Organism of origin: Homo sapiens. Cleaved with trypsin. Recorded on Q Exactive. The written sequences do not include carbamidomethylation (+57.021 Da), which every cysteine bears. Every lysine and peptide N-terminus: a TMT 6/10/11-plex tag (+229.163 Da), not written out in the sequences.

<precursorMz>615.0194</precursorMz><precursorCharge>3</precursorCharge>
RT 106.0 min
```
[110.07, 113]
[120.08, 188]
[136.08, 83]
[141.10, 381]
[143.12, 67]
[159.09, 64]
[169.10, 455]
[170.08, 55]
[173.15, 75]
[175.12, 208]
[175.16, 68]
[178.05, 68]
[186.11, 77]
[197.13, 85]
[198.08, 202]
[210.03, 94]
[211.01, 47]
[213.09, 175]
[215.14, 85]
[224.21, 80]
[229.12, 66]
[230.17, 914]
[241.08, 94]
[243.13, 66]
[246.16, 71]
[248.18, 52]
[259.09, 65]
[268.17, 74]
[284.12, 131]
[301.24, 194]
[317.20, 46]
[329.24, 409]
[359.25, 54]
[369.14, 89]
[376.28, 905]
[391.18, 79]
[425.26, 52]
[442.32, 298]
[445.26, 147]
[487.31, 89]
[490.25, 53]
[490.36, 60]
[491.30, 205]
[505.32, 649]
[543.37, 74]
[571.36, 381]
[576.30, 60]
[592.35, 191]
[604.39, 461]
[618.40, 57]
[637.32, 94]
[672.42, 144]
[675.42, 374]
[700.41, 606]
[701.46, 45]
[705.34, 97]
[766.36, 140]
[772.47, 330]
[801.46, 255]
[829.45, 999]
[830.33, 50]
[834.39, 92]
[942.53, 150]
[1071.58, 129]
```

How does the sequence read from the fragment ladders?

At charge 3+, a precursor m/z of 615.0194 gives a neutral mass of 1842.036 Da.

y ions, from the C-terminus, starting at water plus a proton (19.018):
y1 376.28: +357.26 = K(+229.16)
y2 505.32: +129.04 = E
y3 604.39: +99.07 = V
y4 675.42: +71.03 = A
y5 772.47: +97.05 = P
Last y ion to whole peptide (MH+): 1070.57 = a gap, left open

The b series goes from the N-terminus, and its starting value is a proton (1.007):
b1 329.24: +328.23 = V with the terminal +229.16
b2 442.32: +113.08 = L/I
b3 571.36: +129.04 = E
b4 700.41: +129.05 = E
b5 829.45: +129.04 = a mass that would fit E
b6 942.53: +113.08 = L/I
b7 1071.58: +129.05 = E

Partial sequence: VLEE<gap 129.04>LEPAVEK. I and L are not distinguished.

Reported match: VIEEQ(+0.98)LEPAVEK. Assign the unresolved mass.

129.04 Da is Q(+0.98), whose residues add up to 129.043.
Calculated mass 1842.039 Da; observed 1842.036 Da.

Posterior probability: 99%
Ion assignments: 376.28 [y1] | 505.32 [y2] | 604.39 [y3] | 675.42 [y4] | 772.47 [y5] | 329.24 [b1] | 442.32 [b2] | 571.36 [b3] | 700.41 [b4] | 829.45 [b5] | 942.53 [b6] | 1071.58 [b7] | 359.25 [y1-NH3] | 487.31 [y2-H2O] | 301.24 [a1] | 543.37 [a3] | 672.42 [a4] | 801.46 [a5] | 141.10 [int. PA-CO] | 169.10 [int. PA] | 215.14 [int. IE-CO] | 229.12 [int. VE] | 241.08 [int. EE-H2O] | 243.13 [int. IE] | 259.09 [int. EE] | 268.17 [int. PAV] | 230.17 [intact tag]